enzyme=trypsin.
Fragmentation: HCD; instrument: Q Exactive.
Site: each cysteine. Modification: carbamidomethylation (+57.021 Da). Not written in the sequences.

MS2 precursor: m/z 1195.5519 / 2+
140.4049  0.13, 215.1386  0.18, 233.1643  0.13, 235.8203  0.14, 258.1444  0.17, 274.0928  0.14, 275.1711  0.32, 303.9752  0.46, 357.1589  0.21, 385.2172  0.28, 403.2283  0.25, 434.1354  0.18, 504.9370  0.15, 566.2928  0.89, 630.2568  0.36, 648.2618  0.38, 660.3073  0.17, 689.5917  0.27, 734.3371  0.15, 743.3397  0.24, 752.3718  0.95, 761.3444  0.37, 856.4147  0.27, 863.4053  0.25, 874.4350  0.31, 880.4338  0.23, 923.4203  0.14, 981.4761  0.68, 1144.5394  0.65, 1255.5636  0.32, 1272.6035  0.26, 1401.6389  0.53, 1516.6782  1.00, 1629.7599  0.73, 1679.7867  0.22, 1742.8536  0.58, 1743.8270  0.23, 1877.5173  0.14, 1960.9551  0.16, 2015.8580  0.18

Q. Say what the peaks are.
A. 275.17 = y2 +QK, 403.23 = y3 +Q, 566.29 = y4 +Y, 752.37 = y5 +W, 880.43 = y6 +Q, 981.48 = y7 +T, 1144.54 = y8 +Y, 1272.60 = y9 +Q, 1401.64 = y10 +E, 1516.68 = y11 +D, 1629.76 = y12 +L, 1742.85 = y13 +L, 215.14 = b2 +IT, 648.26 = b6, 761.34 = b7 +L, 874.44 = b8 +L, 258.14 = y2-17, 385.22 = y3-18, 863.41 = y6-17, 1255.56 = y9-17, 357.16 = b3-18, 630.26 = b6-18, 743.34 = b7-18, 856.41 = b8-18, 434.14 = internal CSGE

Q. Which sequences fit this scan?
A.
  ITCSGELLDEQYTQWYQQK - 99%

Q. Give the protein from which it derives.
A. Ig-like domain-containing protein (A0ABI0P604), residues 39 to 57.

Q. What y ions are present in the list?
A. y2, y3, y4, y5, y6, y7, y8, y9, y10, y11, y12 and y13.

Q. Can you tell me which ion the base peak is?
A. Assignment for m/z 1516.6782: y11, i.e. the last 11 residues (DEQYTQWYQQK), charge 1+.

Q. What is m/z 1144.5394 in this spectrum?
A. The annotation at m/z 1144.5394 is y8, which stands for the last 8 residues (YTQWYQQK), charge 1+.